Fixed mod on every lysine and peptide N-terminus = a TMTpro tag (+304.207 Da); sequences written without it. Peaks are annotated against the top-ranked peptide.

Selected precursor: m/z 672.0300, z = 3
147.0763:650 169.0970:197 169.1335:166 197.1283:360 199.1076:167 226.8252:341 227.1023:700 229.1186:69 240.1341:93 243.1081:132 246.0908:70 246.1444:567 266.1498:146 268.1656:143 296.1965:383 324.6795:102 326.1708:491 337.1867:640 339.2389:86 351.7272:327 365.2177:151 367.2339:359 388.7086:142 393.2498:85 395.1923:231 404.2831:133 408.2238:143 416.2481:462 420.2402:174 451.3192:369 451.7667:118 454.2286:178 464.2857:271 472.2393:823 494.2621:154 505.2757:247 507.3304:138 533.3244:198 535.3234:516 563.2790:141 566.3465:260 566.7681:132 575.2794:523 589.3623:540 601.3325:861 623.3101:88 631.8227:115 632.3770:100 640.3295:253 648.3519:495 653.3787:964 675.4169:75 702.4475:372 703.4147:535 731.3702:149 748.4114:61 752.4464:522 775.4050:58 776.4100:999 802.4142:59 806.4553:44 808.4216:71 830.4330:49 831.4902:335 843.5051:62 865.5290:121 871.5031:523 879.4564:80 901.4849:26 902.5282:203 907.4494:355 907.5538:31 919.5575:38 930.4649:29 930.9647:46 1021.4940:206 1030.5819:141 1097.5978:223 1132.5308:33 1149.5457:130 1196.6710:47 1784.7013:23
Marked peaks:
- b1, 420.2402
- y1, 451.3192
- b2, 533.3244
- y2, 566.3465
- b3, 648.3519
- y3, 653.3787
- a4, 748.4114
- y4, 752.4464
- b4, 776.4100
- y5, 865.5290
- a5, 879.4564
- b5, 907.4494
- b6, 1021.4940
- b7-NH3, 1132.5308
- b7, 1149.5457
Top hit: DLDQMNQLVSDK
Est. probability: 0.99
Modifications: only the fixed ones
Share of listed intensity explained: 24%
From protein: Uncharacterized protein (Bd0790, Q6MPQ7)
Location: 35-46
Precursor neutral mass: 2013.068 Da
Residues the ladder does not order: none

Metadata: Sample species: Bdellovibrio bacteriovorus HD100. Conditions of this sample: strain: HD100 and K-12 MG1655; material: cell pellet; genotype: wild type; medium: Ca/HEPES buffer. Protease used: trypsin. Instrument | Orbitrap Fusion Lumos.